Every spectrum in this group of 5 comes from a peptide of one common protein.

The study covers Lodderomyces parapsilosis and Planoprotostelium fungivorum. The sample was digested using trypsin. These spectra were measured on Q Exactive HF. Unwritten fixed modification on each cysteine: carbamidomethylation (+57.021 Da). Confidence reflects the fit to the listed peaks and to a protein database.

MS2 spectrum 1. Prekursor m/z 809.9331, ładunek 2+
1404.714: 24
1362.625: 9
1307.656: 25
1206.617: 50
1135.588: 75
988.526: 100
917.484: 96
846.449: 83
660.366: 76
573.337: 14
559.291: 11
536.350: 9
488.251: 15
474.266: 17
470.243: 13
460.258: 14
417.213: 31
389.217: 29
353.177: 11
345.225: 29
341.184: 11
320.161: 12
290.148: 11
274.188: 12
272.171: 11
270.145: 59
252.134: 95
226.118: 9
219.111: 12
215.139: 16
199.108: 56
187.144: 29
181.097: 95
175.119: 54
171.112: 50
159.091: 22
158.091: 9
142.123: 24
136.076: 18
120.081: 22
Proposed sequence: LTPTAFAAWSVEAVR
Conf.: 99%
Other contenders: none
Matched peaks:
120.081  immonium F
158.091  y1-NH3
159.091  immonium W
171.112  int. AV
175.119  y1
181.097  int. TP-H2O
187.144  a2
199.108  int. TP
215.139  b2
219.111  int. AF
252.134  int. PTA-H2O
270.145  int. PTA
274.188  y2
290.148  int. AFA
320.161  int. TAF
345.225  y3
417.213  int. PTAF
474.266  y4
488.251  int. PTAFA
559.291  y10-H2O++
573.337  y5
660.366  y6
846.449  y7
917.484  y8
988.526  y9
1135.588  y10
1206.617  y11
1307.656  y12
1404.714  y13

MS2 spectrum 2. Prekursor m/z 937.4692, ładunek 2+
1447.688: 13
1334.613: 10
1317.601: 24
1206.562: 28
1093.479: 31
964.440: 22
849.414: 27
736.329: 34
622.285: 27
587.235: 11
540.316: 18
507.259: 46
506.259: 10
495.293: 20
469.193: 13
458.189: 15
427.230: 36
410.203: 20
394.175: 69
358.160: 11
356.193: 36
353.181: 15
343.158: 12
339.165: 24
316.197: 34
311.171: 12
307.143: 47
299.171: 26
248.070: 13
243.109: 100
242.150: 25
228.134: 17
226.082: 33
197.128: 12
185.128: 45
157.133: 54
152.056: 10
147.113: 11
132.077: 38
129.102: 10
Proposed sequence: ALNQLQIEDLNDLSCK
Conf.: 99%
Other contenders: none
Matched peaks:
129.102  y1-H2O
147.113  y1
157.133  a2
185.128  b2
228.134  int. LN
242.150  int. QL
243.109  int. NQ
248.070  int. SC
299.171  b3
307.143  y2
343.158  int. DLN
356.193  int. LNQ
358.160  int. IED
394.175  y3
410.203  b4-NH3
427.230  b4
458.189  int. DLND
507.259  y4
540.316  b5
622.285  y5
736.329  y6
849.414  y7
964.440  y8
1093.479  y9
1206.562  y10
1317.601  y11-NH3
1334.613  y11

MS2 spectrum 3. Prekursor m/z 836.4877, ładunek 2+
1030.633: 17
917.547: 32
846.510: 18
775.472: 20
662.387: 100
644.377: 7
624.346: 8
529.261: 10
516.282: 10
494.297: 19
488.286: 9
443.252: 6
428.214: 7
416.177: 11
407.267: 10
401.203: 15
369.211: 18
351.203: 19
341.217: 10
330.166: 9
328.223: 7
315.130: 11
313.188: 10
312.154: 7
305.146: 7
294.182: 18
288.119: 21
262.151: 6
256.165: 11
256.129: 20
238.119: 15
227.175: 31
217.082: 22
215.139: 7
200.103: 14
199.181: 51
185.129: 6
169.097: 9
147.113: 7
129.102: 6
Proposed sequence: LLTDAQLAALPASLFK
Conf.: 99%
Other contenders: none
Matched peaks:
129.102  y1-H2O
147.113  y1
169.097  int. PA
185.129  int. LA
199.181  a2
200.103  int. AQ
215.139  int. LT
217.082  int. TD
227.175  b2
238.119  int. PAS-H2O
256.129  int. PAS
256.165  int. LAA
288.119  int. TDA
294.182  y2
312.154  int. LTD-H2O
313.188  int. AQL
315.130  int. DAQ
328.223  b3
330.166  int. LTD
369.211  int. LPAS
401.203  int. LTDA
407.267  y3
416.177  int. TDAQ
428.214  int. DAQL
443.252  b4
494.297  y4
516.282  int. PASLF
644.377  y6-H2O
662.387  y6
775.472  y7
846.510  y8
917.547  y9
1030.633  y10

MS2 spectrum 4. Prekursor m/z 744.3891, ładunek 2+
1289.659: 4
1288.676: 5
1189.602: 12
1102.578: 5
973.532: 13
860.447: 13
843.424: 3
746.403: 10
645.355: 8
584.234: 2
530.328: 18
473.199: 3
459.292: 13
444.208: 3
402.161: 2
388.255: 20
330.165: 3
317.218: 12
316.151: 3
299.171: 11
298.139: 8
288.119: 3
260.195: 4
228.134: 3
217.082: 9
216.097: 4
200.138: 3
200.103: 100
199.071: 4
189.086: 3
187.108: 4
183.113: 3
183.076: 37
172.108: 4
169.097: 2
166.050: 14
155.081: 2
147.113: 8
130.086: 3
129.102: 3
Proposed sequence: AQVSELNTDAAAGLK
Conf.: 99%
Other contenders: none
Matched peaks:
129.102  y1-H2O
130.086  y1-NH3
147.113  y1
169.097  int. VS-H2O
172.108  a2
183.076  b2-NH3
187.108  int. VS
189.086  int. SE-CO
199.071  int. SE-H2O
200.103  b2
200.138  int. QV-CO
216.097  int. NT
217.082  int. SE
228.134  int. QV
260.195  y2
288.119  int. TDA
298.139  int. VSE-H2O
299.171  b3
316.151  int. VSE
317.218  y3
330.165  int. SEL
388.255  y4
402.161  int. NTDA
444.208  int. QVSE
459.292  y5
530.328  y6
645.355  y7
746.403  y8
843.424  b8
860.447  y9
973.532  y10
1102.578  y11
1189.602  y12
1288.676  y13

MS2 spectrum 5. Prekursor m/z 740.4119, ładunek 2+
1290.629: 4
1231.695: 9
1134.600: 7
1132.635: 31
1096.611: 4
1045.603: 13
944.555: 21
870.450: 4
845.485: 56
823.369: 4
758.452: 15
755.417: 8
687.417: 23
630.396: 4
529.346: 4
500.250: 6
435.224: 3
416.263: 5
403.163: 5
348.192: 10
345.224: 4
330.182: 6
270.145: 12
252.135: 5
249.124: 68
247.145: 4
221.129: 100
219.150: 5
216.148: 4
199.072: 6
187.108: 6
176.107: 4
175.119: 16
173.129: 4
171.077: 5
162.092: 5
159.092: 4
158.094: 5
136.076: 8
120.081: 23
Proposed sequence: TFVSTVSAGTLAGLR
Conf.: 99%
Other contenders: none
Matched peaks:
120.081  immonium F
158.094  y1-NH3
175.119  y1
187.108  int. VS
219.150  int. FV-CO
221.129  a2
247.145  int. FV
249.124  b2
330.182  b3-H2O
345.224  y3
348.192  b3
416.263  y4
435.224  b4
529.346  y5
630.396  y6
687.417  y7
758.452  y8
845.485  y9
944.555  y10
1045.603  y11
1132.635  y12
1231.695  y13

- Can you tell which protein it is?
  Ice nucleation protein (PROFUN_00189, A0A2P6P0Y4, Planoprotostelium fungivorum).

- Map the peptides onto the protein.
  AQVSELNTDAAAGLK (201-215), LTPTAFAAWSVEAVR (235-249), ALNQLQIEDLNDLSCK (449-464), TFVSTVSAGTLAGLR (745-759), LLTDAQLAALPASLFK (829-844).

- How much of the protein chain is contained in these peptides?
  The sequence coverage is 77 of 930 residues, equal to 8%.